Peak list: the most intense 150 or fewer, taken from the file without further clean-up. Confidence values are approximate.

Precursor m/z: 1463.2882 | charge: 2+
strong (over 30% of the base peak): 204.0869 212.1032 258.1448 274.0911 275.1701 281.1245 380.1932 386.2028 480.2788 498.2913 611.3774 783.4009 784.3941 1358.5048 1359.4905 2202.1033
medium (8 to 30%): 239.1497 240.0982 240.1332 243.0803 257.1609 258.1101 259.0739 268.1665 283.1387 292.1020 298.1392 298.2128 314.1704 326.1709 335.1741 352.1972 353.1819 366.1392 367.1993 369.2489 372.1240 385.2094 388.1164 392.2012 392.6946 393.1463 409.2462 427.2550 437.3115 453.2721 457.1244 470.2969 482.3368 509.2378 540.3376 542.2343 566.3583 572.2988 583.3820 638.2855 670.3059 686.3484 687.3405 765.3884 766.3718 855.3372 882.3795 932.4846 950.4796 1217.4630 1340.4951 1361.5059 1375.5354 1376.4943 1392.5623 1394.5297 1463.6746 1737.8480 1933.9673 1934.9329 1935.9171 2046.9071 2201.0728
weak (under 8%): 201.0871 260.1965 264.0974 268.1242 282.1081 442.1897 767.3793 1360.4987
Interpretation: EALLALLPGLPTPTNQSYTEWLQELK [90%]
Formula: C135H213N31O41 | Theoretical neutral mass: 2924.5535 Da | Error: +2.8 ppm | Share of listed intensity explained: 25% | Bond coverage: 8 of 25 | Order not fixed by the main ion series: E1-A2, P8-L10, P11-E24, L25-K26
Peak annotations: 498.2913 [b5] | 611.3774 [b6] | 2202.1033 [y19] | 480.2788 [b5-H2O] | 1934.9329 [y16] | 409.2462 [b4-H2O] | 314.1704 [b3] | 427.2550 [b4] | 583.3820 [a6] | 268.1665 [internal LPG] | 369.2489 [internal ALLA] | 298.2128 [internal ALL] | 470.2969 [a5] | 201.0871 [b2] | 260.1965 [y2]

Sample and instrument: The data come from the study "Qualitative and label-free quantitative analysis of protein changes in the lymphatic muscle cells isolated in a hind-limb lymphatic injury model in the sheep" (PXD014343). Origin (species): Ovis aries. In a sheep model of lymphatic injury, one of two parallel hind-limb lymphatic collecting vessels was ligated while the contralateral limb served as internal control. Lymphatic muscle cells were grown out from remodeled and control vessels, pooled by leg of origin across three sheep, and compared by label-free bottom-up proteomics to assess mitochondrial dysfunction and oxidative stress. Recorded for this sample: material: primary lymphatic muscle cells (cultured); medium: DMEM high glucose with 10% fetal bovine serum; pooling: cells pooled from three sheep by leg of origin. Protease used: trypsin. For these measurements the instrument was Q Exactive.